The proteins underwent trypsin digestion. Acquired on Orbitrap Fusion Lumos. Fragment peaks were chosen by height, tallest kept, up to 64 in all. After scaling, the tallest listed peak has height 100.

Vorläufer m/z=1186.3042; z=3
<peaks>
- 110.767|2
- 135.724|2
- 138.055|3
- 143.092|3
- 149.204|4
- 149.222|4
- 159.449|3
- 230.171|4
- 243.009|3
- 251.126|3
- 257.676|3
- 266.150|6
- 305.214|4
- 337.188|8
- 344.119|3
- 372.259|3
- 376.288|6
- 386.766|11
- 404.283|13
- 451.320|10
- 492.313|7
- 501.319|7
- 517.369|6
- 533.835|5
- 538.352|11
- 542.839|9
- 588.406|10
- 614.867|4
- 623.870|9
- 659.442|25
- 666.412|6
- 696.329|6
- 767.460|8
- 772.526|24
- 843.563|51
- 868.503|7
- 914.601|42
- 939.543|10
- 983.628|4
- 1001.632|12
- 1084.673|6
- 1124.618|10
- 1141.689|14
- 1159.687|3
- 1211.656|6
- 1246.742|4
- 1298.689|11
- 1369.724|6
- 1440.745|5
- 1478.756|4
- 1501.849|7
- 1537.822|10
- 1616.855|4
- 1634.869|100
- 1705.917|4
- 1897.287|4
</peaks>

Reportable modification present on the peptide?
Yes, this peptide carries a TMTpro tag on the N-terminus and a TMTpro tag on K33.

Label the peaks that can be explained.
- 451.320: y1
- 538.352: y2
- 666.412: y3
- 767.460: y4
- 868.503: y5
- 939.543: y6
- 1124.618: y8
- 1211.656: y9
- 1298.689: y10
- 1369.724: y11
- 1537.822: y13
- 1634.869: y14
- 1705.917: y15
- 404.283: b1
- 517.369: b2
- 588.406: b3
- 659.442: b4
- 772.526: b5
- 843.563: b6
- 914.601: b7
- 1001.632: b8
- 1246.742: b11
- 1616.855: y14-H2O
- 983.628: b8-H2O
- 1084.673: b9-H2O
- 1141.689: b10-H2O
- 1501.849: b14-H2O
- 376.288: a1
- 266.150: int APP
- 337.188: int APPA
- 305.214: whole tag

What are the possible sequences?
[+304.2071]-VLAALAASTGSSSVASSSAPPAASSGQATTQSK[+304.2071] (almost certain)

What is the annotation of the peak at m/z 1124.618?
m/z 1124.618 corresponds to y8, i.e. the last 8 residues (GQATTQSK), charge 1+.

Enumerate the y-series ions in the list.
y1, y2, y3, y4, y5, y6, y8, y9, y10, y11, y13, y14 and y15.